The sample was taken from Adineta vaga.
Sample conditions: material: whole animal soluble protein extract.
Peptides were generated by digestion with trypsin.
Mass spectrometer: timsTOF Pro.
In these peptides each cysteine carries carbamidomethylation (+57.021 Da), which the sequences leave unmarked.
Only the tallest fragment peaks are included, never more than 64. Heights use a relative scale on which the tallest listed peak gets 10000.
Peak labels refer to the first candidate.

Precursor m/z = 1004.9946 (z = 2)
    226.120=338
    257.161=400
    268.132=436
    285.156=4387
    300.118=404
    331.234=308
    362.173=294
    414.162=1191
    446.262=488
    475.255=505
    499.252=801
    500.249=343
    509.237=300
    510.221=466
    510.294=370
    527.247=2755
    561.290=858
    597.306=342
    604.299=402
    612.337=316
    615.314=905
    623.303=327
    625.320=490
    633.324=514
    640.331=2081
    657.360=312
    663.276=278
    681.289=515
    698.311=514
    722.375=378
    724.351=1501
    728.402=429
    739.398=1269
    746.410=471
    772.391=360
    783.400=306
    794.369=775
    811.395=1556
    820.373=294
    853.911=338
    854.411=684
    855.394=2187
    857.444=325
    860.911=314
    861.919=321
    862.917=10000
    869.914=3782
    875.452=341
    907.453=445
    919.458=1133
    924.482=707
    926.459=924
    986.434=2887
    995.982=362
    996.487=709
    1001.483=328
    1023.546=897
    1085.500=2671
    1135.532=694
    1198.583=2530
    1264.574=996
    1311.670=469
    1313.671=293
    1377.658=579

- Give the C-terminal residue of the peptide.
  The residue is lysine (K).

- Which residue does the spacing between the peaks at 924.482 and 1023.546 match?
  Measured gap 99.064 versus residue mass 99.068: a match to valine (V).

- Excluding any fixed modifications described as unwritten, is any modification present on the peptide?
  The answer is no.

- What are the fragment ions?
  y3 (331.234); y4 (446.262); y5 (561.290); y6 (724.351); y7 (855.394); y8 (986.434); y9 (1085.500); y10 (1198.583); y11 (1311.670); y15²⁺ (862.917); y16²⁺ (919.458); b3 (285.156); b7 (698.311); b8 (811.395); b9 (924.482); b10 (1023.546); y15-H2O²⁺ (853.911); y15-NH3²⁺ (854.411); b3-NH3 (268.132); b7-NH3 (681.289); b8-NH3 (794.369); b9-NH3 (907.453); a3 (257.161); a8 (783.400); prec-H2O²⁺ (995.982); prec-NH3²⁺ (996.487); internal PDS (300.118); internal PDSN (414.162); internal PDSNI (527.247); internal PDSNII (640.331)

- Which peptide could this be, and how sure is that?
  1. NGIPDSNIIVMMYDDLAK - very strong, 99%

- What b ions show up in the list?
  b3, b7, b8, b9 and b10.